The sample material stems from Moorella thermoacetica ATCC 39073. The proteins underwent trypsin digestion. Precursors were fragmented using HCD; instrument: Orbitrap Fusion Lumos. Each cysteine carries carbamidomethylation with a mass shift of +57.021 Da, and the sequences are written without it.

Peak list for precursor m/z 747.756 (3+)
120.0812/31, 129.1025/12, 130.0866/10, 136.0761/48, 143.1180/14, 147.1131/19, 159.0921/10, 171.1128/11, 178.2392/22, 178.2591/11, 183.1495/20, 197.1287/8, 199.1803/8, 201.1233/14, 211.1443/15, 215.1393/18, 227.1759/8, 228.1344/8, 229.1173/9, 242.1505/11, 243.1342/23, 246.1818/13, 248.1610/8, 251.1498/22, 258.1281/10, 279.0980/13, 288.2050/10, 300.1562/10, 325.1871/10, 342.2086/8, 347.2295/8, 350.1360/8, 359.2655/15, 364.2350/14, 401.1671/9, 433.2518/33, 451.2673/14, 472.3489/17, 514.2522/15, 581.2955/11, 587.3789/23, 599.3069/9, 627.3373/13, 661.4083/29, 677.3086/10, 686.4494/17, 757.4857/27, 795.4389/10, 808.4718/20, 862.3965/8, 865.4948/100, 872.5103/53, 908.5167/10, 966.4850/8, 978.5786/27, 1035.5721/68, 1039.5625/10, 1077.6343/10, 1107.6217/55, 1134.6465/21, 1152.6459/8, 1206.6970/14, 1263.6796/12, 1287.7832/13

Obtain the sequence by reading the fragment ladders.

The precursor at m/z 747.756, charge 3+, has a neutral mass of 2240.246 Da.

y ladder as read from the C-terminus, with water plus a proton (19.018) as the base:
y1 147.1131: +128.0953 = K
y2 246.1818: +99.0687 = V
y3 359.2655: +113.0837 = L/I
y4 472.3489: +113.0834 = L/I
y5 587.3789: +115.0300 = D
y6 686.4494: +99.0705 = V
y7 757.4857: +71.0363 = A
y8 872.5103: +115.0246 = D
y9 1035.5721: +163.0618 = Y
y10 1134.6465: +99.0744 = V
y11 1263.6796: +129.0331 = E
Step from the final y ion to the whole peptide (MH+): 977.57 = an open gap

b series (read from the N-terminus; start 1.007, a proton):
b2 251.1498: +250.1425 = maybe H + L/I; order not shown
b3 364.2350: +113.0852 = L/I
b4 451.2673: +87.0323 = S
b6 661.4083: +210.1410 = maybe L/I + P; order not shown
b7 808.4718: +147.0635 = F
b8 865.4948: +57.0230 = G
b9 978.5786: +113.0838 = L/I
b10 1107.6217: +129.0431 = E
b11 1206.6970: +99.0753 = V

What the steps support is (250.1425 Da)LS(210.1410 Da)FGLEVYDAVDLLVK; they leave the rest open. Each L may be isoleucine.

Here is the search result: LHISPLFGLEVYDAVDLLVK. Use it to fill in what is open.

LH weighs 250.143, for the gap of 250.1425.
PL weighs 210.137, for the gap of 210.1410.
Total: 2240.246 Da calculated, 2240.246 Da from the precursor.

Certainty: 99%
Identified fragments: [(865.4948, "b_8"), (1035.5721, "y_9"), (1107.6217, "b_10"), (872.5103, "y_8"), (136.0761, "imm. Y"), (433.2518, "b_8^2+"), (120.0812, "imm. F"), (661.4083, "b_6"), (978.5786, "b_9"), (757.4857, "y_7"), (587.3789, "y_5"), (243.1342, "internal LE"), (251.1498, "b_2"), (1134.6465, "y_10"), (183.1495, "internal PL-CO"), (808.4718, "b_7"), (147.1131, "y_1"), (215.1393, "internal LE-CO"), (472.3489, "y_4"), (686.4494, "y_6"), (359.2655, "y_3"), (211.1443, "internal PL"), (1206.6970, "b_11"), (143.1180, "internal GL-CO"), (364.2350, "b_3"), (201.1233, "internal IS"), (451.2673, "b_4"), (246.1818, "y_2"), (279.0980, "internal YD"), (129.1025, "y_1-H2O"), (1263.6796, "y_11"), (171.1128, "internal GL"), (300.1562, "internal GLE"), (130.0866, "y_1-NH3"), (401.1671, "internal DAVD"), (229.1173, "internal EV"), (227.1759, "internal LL"), (199.1803, "internal LL-CO"), (350.1360, "internal YDA")]